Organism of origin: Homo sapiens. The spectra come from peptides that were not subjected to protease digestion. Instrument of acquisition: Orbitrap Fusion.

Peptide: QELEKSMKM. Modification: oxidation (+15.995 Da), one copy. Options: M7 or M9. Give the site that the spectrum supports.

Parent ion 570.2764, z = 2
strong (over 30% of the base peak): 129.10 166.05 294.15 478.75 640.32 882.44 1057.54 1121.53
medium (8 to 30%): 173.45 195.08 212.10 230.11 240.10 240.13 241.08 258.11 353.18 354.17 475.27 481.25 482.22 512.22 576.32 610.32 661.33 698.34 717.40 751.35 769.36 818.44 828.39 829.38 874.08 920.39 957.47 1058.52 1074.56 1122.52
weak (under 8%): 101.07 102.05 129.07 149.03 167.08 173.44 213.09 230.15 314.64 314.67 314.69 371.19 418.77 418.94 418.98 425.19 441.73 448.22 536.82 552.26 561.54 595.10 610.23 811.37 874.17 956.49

The site is M9, that is, QELEKSMKM(ox). Ion(s) y1 at 166.05 and y2 at 294.15: match for M9, no match for M7.

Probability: 99%
Marked peaks:
101.07,a1
102.05,E immonium
166.05,y1
230.11,a2
230.15,y2-CH4SO
240.10,b2-H2O
241.08,b2-NH3
258.11,b2
294.15,y2
314.67,b5^2
353.18,b3-H2O
354.17,b3-NH3
371.19,b3
425.19,y3
441.73,y7^2
448.22,y4-CH4SO
475.27,internal-KSMK
478.75,b8-H2O^2
482.22,b4-H2O
512.22,y4
576.32,y5-CH4SO
610.32,b5-H2O
640.32,y5
698.34,b6-NH3
751.35,y6-H2O
769.36,y6
818.44,y7-CH4SO
828.39,b7-H2O
829.38,b7-NH3
882.44,y7
956.49,b8-H2O
957.47,b8-NH3